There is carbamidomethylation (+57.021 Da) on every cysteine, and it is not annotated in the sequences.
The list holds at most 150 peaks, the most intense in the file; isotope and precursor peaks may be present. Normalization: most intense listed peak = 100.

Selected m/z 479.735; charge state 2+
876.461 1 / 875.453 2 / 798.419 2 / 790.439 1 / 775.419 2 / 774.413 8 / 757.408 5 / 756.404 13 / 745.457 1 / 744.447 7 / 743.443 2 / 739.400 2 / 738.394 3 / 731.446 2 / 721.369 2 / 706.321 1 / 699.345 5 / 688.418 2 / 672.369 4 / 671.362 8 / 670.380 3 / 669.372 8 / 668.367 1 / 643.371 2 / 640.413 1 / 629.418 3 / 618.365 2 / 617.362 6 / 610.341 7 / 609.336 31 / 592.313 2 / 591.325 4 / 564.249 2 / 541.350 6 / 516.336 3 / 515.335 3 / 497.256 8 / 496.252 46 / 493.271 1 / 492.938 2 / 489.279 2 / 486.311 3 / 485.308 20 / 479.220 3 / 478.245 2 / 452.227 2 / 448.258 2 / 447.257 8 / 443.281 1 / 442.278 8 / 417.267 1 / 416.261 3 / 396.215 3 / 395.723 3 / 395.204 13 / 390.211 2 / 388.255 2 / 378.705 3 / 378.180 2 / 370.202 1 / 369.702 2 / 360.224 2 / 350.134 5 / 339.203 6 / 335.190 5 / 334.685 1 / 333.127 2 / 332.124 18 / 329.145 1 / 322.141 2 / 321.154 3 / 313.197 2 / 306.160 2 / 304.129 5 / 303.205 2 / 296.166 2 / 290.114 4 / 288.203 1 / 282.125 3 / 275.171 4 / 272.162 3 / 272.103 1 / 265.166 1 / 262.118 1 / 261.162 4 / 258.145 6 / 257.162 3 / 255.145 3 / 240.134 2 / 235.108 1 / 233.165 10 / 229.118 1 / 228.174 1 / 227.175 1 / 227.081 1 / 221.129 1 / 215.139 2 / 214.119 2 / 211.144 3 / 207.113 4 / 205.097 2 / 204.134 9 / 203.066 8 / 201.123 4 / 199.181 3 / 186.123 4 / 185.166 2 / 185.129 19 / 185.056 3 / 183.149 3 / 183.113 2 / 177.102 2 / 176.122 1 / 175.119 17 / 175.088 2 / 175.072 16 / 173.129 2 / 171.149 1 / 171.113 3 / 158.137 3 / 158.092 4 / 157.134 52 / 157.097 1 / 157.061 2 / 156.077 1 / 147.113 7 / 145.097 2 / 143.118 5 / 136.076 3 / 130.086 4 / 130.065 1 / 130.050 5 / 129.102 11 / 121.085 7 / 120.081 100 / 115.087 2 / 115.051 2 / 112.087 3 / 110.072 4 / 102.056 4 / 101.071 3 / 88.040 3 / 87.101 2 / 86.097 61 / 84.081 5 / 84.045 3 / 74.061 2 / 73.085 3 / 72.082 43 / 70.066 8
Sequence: DSFLTGYR
Estimated probability: 99%
Not ruled out: none in contention
Formula: C43H63N11O14 | Monoisotopic mass: 957.4556 Da | Backbone bonds with an ion: 5 of 7 | Order not shown by the fragments: D1-S2, G6-Y7
Ion assignments:
74.061 imm(T)
86.097 imm(L/I)
87.101 imm(L/I) isotope
88.040 a1
112.087 imm(R-NH3)
120.081 imm(F)
121.085 imm(F) isotope
136.076 imm(Y)
158.092 y1-NH3
175.072 a2
175.119 y1
176.122 y1 isotope
185.056 b2-H2O
203.066 b2
207.113 internal-SF-CO
215.139 internal-LT
233.165 internal-FL-CO
235.108 internal-SF
261.162 internal-FL
272.162 internal-LTG
296.166 y5-H2O^2
321.154 y2-NH3
322.141 a3
332.124 b3-H2O
333.127 b3-H2O isotope
350.134 b3
369.702 y6-H2O^2
370.202 y6-H2O^2 isotope
378.180 y3-NH3
378.705 y6^2
395.204 y3
496.252 y4
497.256 y4 isotope
591.325 y5-H2O
592.313 y5-NH3
609.336 y5
610.341 y5 isotope
738.394 y6-H2O
739.400 y6-H2O isotope
756.404 y6
757.408 y6 isotope
Probably co-isolated: GGVDLVQLR, charge 2, m/z 478.78; its peaks: b2 115.051, b3 214.119, y2 288.203, b4 329.145, y3 416.261, y6 743.443

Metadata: Taxon: Frankia alni ACN14a. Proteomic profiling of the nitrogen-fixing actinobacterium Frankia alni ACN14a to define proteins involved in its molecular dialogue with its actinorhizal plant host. Sample details: strain: ACN14a. Enzymatic digestion was performed using trypsin. Acquired on Q Exactive.